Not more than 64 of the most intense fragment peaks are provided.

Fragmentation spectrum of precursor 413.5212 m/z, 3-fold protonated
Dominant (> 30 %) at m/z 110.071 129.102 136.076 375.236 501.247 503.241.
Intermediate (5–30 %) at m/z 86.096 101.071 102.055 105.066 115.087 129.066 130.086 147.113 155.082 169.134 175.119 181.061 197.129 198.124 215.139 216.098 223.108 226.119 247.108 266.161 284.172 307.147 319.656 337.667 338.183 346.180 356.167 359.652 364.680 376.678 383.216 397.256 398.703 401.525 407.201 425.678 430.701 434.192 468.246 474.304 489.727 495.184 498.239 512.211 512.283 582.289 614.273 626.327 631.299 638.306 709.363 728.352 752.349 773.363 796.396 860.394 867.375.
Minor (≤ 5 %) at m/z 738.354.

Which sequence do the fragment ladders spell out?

The precursor, m/z 413.5212 with charge state 3+, has neutral mass 1237.542 Da.

Take water plus a proton (19.018) as the start and read the y series from the C-terminus:
y1 147.113: +128.095 = K
y2 284.172: +137.059 = H
y3 397.256: +113.084 = L/I
y4 512.283: +115.027 = D
y5 626.327: +114.044 = N
y6 773.363: +147.036 = M(+15.99)
y7 860.394: +87.031 = S
Spacing between the final y ion and MH+: 378.16 = residues not identified by this step

The steps fix [378.16]SM(ox)NDLHK, where a mass stands for residues that they leave open. L = Leu or Ile.

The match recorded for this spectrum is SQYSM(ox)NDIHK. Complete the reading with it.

378.16 Da is SQY, whose residues add up to 378.154.
The peptide's calculated mass is 1237.540 Da.

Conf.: near certain
Labelled peaks: 136.076 = imm(Y), 129.102 = y1-H2O, 110.071 = imm(H), 86.096 = imm(L/I), 216.098 = b2, 284.172 = y2, 626.327 = y5, 147.113 = y1, 860.394 = y7, 796.396 = y7-CH4SO, 266.161 = y2-H2O, 130.086 = y1-NH3, 101.071 = imm(Q), 430.701 = y7^2, 397.256 = y3, 709.363 = y6-CH4SO, 773.363 = y6, 512.283 = y4, 398.703 = y7-CH4SO^2